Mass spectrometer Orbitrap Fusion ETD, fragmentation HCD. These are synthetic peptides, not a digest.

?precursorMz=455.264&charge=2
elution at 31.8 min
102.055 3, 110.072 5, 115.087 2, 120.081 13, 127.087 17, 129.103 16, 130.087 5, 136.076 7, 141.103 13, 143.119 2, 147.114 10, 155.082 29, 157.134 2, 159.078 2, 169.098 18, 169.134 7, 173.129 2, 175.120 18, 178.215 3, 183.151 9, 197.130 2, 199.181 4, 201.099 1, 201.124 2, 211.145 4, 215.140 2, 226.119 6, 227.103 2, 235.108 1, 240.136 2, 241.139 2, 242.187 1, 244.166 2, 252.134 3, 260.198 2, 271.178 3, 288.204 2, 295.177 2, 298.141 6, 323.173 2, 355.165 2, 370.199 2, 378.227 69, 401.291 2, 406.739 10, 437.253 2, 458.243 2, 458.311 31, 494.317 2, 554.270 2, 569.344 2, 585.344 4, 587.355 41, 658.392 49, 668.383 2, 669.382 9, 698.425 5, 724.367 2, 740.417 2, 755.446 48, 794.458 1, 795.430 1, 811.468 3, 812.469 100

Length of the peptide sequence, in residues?
9 amino acid residues.

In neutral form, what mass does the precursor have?
Applying (m/z − 1.00728) × 2 yields 908.513 Da.

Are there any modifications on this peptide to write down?
None to report.

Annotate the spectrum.
175.120 y1; 288.204 y2; 401.291 y3; 458.311 y4; 587.355 y5; 658.392 y6; 755.446 y7; 378.227 y7²⁺; 812.469 y8; 406.739 y8²⁺; 155.082 b2; 252.134 b3; 323.173 b4; 271.178 y2-NH3; 569.344 y5-H2O; 794.458 y8-H2O; 127.087 a2; 295.177 a4; 141.103 internal PA-CO; 169.098 internal PA; 226.119 internal GPA; 298.141 internal PAE; 355.165 internal GPAE; 102.055 immonium E

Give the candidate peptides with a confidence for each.
PGPAEGLLR
Confidence in the match: confident, 99%
Runners-up: -